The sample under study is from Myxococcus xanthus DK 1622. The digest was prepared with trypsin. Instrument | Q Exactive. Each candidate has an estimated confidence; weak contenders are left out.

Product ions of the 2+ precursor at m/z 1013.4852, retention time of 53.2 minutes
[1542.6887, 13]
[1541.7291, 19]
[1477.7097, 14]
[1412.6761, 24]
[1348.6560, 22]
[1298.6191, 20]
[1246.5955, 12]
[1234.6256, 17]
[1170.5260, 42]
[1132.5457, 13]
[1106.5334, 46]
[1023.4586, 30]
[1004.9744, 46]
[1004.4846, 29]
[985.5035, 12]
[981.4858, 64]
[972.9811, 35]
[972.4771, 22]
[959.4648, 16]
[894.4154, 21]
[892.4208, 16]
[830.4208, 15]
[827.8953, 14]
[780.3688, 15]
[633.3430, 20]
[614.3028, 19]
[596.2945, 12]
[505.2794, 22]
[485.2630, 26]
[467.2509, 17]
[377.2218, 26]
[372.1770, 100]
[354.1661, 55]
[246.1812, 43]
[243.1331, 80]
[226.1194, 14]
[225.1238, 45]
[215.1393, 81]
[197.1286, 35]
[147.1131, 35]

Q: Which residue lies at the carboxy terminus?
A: The residue is lysine (K).

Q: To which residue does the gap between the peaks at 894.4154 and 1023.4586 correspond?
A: They sit 129.0432 apart, and that matches glutamate (E) (residue mass 129.0426).

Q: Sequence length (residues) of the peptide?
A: 17 residues.

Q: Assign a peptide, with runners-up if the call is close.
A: EIELENKFENM(+15.99)GAQMVK 99%

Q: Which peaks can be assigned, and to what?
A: y1 = 147.1131, a2 = 215.1393, b2-H2O = 225.1238, b2 = 243.1331, y2 = 246.1812, b3-H2O = 354.1661, b3 = 372.1770, y3 = 377.2218, b4-H2O = 467.2509, b4 = 485.2630, y4 = 505.2794, b5-H2O = 596.2945, b5 = 614.3028, y6 = 633.3430, y7 = 780.3688, y14^2+ = 827.8953, y8-CH4SO = 830.4208, y15^2+ = 892.4208, y8 = 894.4154, y9-CH4SO = 959.4648, precursor-CH4SO^2+ = 981.4858, b8-H2O = 985.5035, precursor-H2O^2+ = 1004.4846, precursor-NH3^2+ = 1004.9744, y9 = 1023.4586, y10-CH4SO = 1106.5334, b9 = 1132.5457, y10 = 1170.5260, y11-CH4SO = 1234.6256, b10 = 1246.5955, y11 = 1298.6191, y12 = 1412.6761, y13-CH4SO = 1477.7097, y13 = 1541.7291

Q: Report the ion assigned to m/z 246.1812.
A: Ion y2 is the peak at m/z 246.1812: the last 2 residues (VK), charge 1+.

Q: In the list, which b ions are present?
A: b2, b3, b4, b5, b9 and b10.